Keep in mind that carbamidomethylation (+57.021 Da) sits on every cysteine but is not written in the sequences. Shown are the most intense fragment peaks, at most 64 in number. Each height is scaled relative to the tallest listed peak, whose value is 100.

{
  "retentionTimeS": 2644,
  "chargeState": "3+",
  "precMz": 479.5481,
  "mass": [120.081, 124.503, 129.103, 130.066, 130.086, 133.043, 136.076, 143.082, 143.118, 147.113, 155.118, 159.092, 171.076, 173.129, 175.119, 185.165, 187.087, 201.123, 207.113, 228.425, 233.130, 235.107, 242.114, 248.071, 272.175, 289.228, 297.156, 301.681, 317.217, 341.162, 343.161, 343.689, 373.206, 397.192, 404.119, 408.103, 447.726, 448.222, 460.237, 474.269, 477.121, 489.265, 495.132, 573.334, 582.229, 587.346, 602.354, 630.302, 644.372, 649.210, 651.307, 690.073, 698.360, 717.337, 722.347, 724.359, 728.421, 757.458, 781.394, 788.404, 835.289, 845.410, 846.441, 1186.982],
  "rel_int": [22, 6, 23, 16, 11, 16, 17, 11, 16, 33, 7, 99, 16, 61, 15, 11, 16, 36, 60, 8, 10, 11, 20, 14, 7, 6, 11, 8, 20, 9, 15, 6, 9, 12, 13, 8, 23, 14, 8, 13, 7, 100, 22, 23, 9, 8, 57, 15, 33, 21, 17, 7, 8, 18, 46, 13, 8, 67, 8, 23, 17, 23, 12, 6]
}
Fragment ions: y1 +K 147.113, y3 +GI 317.217, y5 +GD 489.265, y6 +I 602.354, y6^2+ 301.681, y11^3+ 397.192, b2 +CS 248.071, b3 +C 408.103, b4 +S 495.132, b6 +PG 649.210, b7 +W 835.289, y1-18 129.103, y1-17 130.086, b4-18 477.121, a1 133.043, SPG internal 242.114, PGW internal 341.162, IGDG internal 343.161, imm W 159.092
Best candidate: CSCSPGWIGDGIK
Conf.: 99%
Molecular formula: C60H93N17O20S2; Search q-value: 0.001; Order taken from the database: C1-S2, P5-G6, G9-D10, G11-I12

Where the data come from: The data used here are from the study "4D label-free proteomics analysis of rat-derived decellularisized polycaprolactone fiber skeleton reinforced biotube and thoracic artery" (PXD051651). Sample from Rattus norvegicus. Experimental condition: material: decellularized polycaprolactone fiber reinforced biotube. Proteins were cut into peptides with trypsin. Data were collected with HCD fragmentation on Orbitrap Fusion.